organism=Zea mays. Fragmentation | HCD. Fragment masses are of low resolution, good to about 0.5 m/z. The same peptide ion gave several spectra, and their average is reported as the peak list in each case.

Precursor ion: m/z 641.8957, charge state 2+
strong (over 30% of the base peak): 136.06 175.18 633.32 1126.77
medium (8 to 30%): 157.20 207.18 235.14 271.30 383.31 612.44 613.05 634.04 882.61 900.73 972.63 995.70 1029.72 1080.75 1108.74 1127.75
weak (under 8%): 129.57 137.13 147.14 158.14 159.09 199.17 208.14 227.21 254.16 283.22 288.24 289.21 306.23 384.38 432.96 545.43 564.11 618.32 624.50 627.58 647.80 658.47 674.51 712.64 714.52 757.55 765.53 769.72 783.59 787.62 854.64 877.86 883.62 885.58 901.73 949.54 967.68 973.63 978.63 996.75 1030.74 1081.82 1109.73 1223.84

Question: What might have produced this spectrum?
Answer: RPELLSSVLLR (0.99)

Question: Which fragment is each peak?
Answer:
175.18 y1
288.24 y2
674.51 y6
787.62 y7
900.73 y8
1029.72 y9
1126.77 y10
564.11 y10 2+
254.16 b2
383.31 b3
783.59 b7
882.61 b8
995.70 b9
1108.74 b10
157.20 y1-H2O
271.30 y2-NH3
765.53 b7-H2O
978.63 b9-NH3
854.64 a8
967.68 a9
1080.75 a10
633.32 p-H2O 2+
901.73 y8 13C
996.75 b9 13C
1030.74 y9 13C
1127.75 y10 13C

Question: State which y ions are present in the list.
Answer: y1, y2, y6, y7, y8, y9 and y10.

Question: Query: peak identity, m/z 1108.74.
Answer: At m/z 1108.74: b10, corresponding to the first 10 residues (RPELLSSVLL), charge 1+.

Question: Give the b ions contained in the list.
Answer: b2, b3, b7, b8, b9 and b10.